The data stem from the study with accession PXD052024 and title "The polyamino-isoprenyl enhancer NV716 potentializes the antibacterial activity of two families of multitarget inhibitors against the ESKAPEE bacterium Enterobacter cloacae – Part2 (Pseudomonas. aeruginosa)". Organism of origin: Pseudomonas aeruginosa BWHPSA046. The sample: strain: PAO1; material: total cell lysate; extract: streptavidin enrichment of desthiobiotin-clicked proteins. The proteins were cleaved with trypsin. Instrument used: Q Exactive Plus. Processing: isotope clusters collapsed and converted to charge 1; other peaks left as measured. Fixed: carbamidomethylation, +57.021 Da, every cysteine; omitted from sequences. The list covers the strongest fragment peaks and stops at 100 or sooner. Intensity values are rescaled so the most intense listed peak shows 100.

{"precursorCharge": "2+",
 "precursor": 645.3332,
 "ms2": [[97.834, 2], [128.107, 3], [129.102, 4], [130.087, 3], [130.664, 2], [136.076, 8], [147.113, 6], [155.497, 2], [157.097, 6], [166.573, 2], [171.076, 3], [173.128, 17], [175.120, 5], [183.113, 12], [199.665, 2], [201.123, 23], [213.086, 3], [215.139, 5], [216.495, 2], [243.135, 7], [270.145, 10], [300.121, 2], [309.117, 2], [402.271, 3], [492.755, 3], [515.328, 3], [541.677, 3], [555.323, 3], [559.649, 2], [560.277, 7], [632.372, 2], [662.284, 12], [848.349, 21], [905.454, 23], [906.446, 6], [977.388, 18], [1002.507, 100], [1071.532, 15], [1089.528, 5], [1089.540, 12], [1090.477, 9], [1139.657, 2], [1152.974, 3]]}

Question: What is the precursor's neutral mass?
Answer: With 1.00728 as the proton mass, (m/z − 1.00728) × 2 = 1288.652 Da.

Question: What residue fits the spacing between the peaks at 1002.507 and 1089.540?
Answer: The difference is 87.033, which corresponds to serine (S), residue mass 87.032.

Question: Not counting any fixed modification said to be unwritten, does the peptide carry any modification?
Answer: Yes, the peptide has deamidation on N5.

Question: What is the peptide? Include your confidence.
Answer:
- VTSPN[Deamidated]GTTEAAIK [0.95]

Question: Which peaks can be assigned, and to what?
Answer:
129.10 → y1-H2O
130.09 → y1-NH3
147.11 → y1
173.13 → a2
183.11 → b2-H2O
201.12 → b2
213.09 → int PN[Deamidated]
270.15 → b3-H2O
300.12 → int SPN[Deamidated]
402.27 → y4
492.76 → y10-H2O 2+
905.45 → y9
1002.51 → y10
1071.53 → y11-H2O
1089.54 → y11